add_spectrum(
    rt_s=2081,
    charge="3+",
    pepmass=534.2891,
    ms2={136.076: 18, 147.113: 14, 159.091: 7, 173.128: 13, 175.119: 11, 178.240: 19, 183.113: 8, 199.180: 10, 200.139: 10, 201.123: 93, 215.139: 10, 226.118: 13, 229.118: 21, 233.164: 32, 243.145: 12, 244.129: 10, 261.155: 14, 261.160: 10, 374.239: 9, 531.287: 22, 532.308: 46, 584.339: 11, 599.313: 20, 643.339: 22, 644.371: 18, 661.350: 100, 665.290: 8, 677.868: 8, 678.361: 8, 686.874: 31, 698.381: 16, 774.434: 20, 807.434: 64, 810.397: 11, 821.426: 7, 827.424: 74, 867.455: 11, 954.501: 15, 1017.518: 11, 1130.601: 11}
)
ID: DLNKLNEIEGTLNK (very high)
Mods: none; Chemical formula: C68H117N19O25; Calculated monoisotopic mass: 1599.8468 Da; Mass error: -0.8 ppm; Matched intensity: 63%; Observed mass: 1599.845 Da; Order taken from the database: D1-L2, N3-K4, G10-T11
Assignments: y1 (147.11), a2 (201.12), internal-TL (215.14), b2 (229.12), y2-18 (243.15), y2-17 (244.13), y2 (261.16), y3 (374.24), y5 (532.31), b5 (584.34), y6-18 (643.34), y6 (661.35), y12-18(2+) (677.87), y12-17(2+) (678.36), y12(2+) (686.87), b6 (698.38), y7 (774.43), b7-17 (810.40), b7 (827.42), y9 (1017.52), y10 (1130.60)

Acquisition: Sample organism: Homo sapiens. Conditions of this sample: material: post mortem brain cortex. Enzymatic digestion was performed using trypsin. Run on Orbitrap Fusion Lumos, fragmented with HCD.